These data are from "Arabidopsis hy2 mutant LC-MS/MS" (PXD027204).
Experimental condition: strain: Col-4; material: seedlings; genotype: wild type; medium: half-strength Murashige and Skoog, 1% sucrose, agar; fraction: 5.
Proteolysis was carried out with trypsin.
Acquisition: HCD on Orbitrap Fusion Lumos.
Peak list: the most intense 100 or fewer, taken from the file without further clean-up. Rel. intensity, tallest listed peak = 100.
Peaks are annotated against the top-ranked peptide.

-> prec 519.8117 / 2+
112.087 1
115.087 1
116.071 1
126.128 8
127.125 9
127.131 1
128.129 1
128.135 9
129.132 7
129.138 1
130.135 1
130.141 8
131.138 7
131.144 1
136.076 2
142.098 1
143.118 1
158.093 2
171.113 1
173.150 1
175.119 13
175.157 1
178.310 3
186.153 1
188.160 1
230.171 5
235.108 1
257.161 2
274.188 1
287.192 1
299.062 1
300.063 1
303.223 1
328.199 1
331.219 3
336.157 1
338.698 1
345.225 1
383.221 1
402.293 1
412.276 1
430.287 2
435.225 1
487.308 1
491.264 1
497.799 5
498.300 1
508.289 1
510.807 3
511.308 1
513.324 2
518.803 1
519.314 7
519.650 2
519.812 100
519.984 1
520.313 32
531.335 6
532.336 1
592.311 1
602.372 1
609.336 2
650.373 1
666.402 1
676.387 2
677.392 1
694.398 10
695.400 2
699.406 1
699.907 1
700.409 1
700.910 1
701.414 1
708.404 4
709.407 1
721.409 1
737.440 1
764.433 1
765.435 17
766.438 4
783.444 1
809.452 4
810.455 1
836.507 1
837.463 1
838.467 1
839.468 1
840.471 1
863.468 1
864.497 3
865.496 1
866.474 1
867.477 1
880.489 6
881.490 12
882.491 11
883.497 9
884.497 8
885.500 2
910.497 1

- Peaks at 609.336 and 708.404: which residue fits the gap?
  The spacing of 99.068 matches valine (V), whose residue mass is 99.068.

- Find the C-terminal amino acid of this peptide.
  R, that is, arginine.

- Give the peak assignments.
  175.12: y1 | 274.19: y2 | 345.23: y3 | 508.29: y4 | 609.34: y5 | 708.40: y6 | 331.22: b1 | 430.29: b2 | 531.34: b3 | 694.40: b4 | 765.44: b5 | 864.50: b6 | 158.09: y1-NH3 | 257.16: y2-NH3 | 328.20: y3-NH3 | 491.26: y4-NH3 | 592.31: y5-NH3 | 412.28: b2-H2O | 513.32: b3-H2O | 676.39: b4-H2O | 303.22: a1 | 402.29: a2 | 666.40: a4 | 737.44: a5 | 836.51: a6 | 510.81: parent-H2O++ | 519.81: parent++ | 143.12: int. AV-CO | 171.11: int. AV | 235.11: int. YA | 336.16: int. TYA | 435.23: int. VTYA | 112.09: imm R-NH3 | 136.08: imm Y | 230.17: whole tag | 126.13: tag reporter | 127.13: tag reporter | 127.13: tag reporter | 128.13: tag reporter | 128.14: tag reporter | 129.13: tag reporter | 129.14: tag reporter | 130.14: tag reporter | 130.14: tag reporter | 131.14: tag reporter | 131.14: tag reporter | 511.31: parent-H2O++ iso1 | 520.31: parent++ iso1 | 532.34: b3 iso1 | 677.39: b4-H2O iso1 | 695.40: b4 iso1 | 709.41: y6 iso1 | 766.44: b5 iso1 | 865.50: b6 iso1

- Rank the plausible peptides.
  [+229.1629]-TVTYAVR (almost certain, 99%)

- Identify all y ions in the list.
  y1, y2, y3, y4, y5 and y6.

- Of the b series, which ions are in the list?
  b1, b2, b3, b4, b5 and b6.

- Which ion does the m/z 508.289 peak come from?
  Ion: y4. m/z: 508.289. Corresponds to the last 4 residues (YAVR), charge 1+.

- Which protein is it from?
  Protein SRC2 homolog (SRC2, O04023), residues 112 to 118 (shared; other genes: 1).